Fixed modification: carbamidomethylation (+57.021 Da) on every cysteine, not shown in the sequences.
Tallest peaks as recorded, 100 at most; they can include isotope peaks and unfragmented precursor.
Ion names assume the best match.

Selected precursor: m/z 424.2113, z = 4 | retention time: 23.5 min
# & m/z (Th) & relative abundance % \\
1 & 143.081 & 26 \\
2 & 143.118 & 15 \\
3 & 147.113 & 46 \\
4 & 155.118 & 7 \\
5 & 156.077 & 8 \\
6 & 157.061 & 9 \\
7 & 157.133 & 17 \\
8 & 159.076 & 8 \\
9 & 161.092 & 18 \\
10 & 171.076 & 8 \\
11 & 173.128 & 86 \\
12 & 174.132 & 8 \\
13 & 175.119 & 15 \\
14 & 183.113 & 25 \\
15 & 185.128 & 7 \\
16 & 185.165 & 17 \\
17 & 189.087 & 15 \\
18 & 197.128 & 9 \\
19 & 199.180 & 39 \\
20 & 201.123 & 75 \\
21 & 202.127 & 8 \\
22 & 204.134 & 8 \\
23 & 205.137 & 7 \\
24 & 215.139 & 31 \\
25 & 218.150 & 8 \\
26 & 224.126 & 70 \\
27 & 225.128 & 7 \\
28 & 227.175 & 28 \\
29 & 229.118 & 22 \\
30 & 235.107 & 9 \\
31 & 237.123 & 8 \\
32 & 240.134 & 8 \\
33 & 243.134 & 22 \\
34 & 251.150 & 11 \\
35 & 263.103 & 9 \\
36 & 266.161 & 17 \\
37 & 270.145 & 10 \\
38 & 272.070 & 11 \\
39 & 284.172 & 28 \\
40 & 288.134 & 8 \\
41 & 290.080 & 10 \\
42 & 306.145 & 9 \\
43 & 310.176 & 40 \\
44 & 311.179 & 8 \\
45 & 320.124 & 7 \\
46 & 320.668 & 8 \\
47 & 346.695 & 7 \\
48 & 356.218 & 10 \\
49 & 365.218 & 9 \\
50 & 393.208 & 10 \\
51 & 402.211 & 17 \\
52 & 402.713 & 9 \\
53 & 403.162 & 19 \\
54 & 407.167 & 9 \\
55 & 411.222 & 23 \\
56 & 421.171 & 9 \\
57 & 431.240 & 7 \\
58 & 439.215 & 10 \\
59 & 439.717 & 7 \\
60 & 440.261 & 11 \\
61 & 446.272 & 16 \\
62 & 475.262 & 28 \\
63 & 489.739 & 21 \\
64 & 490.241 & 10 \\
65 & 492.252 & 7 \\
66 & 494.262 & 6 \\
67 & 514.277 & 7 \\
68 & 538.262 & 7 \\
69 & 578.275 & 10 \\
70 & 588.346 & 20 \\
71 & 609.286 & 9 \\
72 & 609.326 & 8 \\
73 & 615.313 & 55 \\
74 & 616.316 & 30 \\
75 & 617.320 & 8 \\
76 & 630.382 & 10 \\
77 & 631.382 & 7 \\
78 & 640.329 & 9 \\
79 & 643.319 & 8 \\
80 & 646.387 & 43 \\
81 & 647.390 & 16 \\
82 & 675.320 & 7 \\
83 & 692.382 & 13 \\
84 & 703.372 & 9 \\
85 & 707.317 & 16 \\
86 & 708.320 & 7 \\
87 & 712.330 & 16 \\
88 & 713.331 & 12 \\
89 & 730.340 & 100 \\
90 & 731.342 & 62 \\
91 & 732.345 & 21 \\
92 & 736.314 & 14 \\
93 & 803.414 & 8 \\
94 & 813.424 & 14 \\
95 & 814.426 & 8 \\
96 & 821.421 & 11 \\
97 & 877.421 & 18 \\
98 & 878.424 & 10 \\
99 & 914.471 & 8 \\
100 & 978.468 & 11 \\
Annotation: 147.113 y1, 199.180 a2, 227.175 b2, 266.161 y2-18, 284.172 y2, 346.695 y6(2+), 356.218 b3, 402.211 y7-18(2+), 402.713 y7-18(2+)+i, 692.382 y6, 803.414 y7-18, 821.421 y7
What it could be:
  ILECEDIEGTHLHK	probable, 90%
Modified residues: only the fixed ones
Formula: C72H116N20O25S
Calculated monoisotopic mass: 1692.8141 Da
Explained intensity: 13%
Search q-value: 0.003
Observed mass: 1692.816 Da
Specificity: one end was not made by the enzyme
Order not shown by the fragments: C4-I7, G9-L12

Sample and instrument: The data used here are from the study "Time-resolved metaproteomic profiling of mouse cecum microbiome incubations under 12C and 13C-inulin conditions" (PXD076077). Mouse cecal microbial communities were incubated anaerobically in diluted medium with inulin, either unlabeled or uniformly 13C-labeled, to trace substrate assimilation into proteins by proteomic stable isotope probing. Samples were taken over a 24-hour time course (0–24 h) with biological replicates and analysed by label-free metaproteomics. Enzyme: trypsin. Mass spectrometer Orbitrap Fusion, fragmentation HCD.